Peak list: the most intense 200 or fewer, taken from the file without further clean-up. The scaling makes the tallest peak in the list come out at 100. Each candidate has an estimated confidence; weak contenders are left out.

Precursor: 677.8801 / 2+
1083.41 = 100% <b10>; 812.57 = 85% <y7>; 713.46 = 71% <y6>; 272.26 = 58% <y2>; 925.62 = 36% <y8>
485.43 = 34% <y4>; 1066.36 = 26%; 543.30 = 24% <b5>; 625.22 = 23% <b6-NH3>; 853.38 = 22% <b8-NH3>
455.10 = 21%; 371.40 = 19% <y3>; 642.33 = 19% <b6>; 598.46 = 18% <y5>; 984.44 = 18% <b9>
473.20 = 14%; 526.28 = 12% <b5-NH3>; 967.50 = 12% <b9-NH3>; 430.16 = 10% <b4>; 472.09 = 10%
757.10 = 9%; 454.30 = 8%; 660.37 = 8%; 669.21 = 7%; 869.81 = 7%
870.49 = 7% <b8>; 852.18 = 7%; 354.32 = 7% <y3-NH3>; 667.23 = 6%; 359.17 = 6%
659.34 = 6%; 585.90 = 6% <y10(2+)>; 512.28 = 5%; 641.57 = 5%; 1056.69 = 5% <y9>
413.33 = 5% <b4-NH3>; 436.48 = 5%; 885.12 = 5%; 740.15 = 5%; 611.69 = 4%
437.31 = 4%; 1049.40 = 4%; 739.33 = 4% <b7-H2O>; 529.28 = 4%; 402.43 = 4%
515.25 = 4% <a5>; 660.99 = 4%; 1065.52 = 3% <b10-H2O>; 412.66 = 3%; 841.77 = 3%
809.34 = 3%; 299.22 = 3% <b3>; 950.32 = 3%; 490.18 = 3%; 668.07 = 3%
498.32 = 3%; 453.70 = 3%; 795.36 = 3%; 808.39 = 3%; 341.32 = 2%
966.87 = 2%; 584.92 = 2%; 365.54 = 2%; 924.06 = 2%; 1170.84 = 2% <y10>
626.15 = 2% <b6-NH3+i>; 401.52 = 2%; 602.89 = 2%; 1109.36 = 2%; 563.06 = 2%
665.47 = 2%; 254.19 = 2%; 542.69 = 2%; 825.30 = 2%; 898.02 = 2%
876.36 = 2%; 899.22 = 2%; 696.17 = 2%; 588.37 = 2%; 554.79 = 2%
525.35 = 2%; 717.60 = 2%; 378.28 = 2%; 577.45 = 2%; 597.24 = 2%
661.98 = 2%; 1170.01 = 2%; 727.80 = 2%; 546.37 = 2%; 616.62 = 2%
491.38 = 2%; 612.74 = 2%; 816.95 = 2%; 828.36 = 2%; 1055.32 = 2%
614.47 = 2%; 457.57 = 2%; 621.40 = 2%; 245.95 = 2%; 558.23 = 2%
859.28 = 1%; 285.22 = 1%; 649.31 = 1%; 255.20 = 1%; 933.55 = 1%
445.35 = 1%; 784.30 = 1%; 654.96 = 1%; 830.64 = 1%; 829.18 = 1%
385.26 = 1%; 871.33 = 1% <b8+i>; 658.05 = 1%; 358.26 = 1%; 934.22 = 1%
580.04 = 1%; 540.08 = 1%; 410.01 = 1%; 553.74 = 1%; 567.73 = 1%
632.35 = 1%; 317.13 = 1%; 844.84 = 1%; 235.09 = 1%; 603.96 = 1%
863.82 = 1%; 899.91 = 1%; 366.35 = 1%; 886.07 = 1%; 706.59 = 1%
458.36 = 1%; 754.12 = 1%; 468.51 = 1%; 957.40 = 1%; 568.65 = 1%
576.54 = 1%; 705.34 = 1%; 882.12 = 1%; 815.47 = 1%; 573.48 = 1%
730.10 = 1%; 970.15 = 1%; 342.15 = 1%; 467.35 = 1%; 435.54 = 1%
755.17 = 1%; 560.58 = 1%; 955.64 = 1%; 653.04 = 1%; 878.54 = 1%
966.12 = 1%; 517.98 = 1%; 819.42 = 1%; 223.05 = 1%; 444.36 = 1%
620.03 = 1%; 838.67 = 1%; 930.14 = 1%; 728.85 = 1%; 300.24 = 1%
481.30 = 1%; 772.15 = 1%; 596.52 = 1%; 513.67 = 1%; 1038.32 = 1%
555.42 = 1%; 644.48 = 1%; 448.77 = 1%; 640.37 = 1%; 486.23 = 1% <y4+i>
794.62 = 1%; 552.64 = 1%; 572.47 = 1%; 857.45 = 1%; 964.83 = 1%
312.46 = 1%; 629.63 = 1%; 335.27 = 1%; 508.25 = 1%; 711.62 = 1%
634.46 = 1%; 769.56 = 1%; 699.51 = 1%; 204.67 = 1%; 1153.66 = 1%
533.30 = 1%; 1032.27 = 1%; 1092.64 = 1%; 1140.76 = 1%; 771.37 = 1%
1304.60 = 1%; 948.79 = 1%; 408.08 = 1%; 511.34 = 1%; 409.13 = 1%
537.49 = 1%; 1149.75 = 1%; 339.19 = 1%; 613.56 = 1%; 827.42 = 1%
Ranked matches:
1) IANMLVDINVPR: 0.99
Mods: none | Chemical formula: C59H103N17O17S | Monoisotopic mass: 1353.7439 Da | Precursor error: +1.3 ppm | Explained intensity: 62% | Bonds covered: 9 of 11 | Source protein: Propanediol dehydratase large subunit (pduC, A0A1F2PG46) | Species: Acetobacterium wieringae

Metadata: Species in the dataset: Acetobacterium wieringae and Anaerotignum neopropionicum DSM 3847. Recorded for this sample: strain: Acetobacterium wieringae strain JM + Anaerotignum neopropionicum DSM 3847; material: cell pellet; treatment: carbon monoxide with 20 mM acetate; medium: basal medium with 1 mM formate, 0.1 g/L yeast extract, 20 mM acetate, CO/N2/CO2 (50:30:20) headspace; time: day 4; extract: SDS lysate, in-gel trypsin digest; fraction: gel slice 2. Proteolysis: trypsin. Measured on LTQ Orbitrap (CID). Low-resolution MS/MS; allow 0.5 m/z on fragment masses.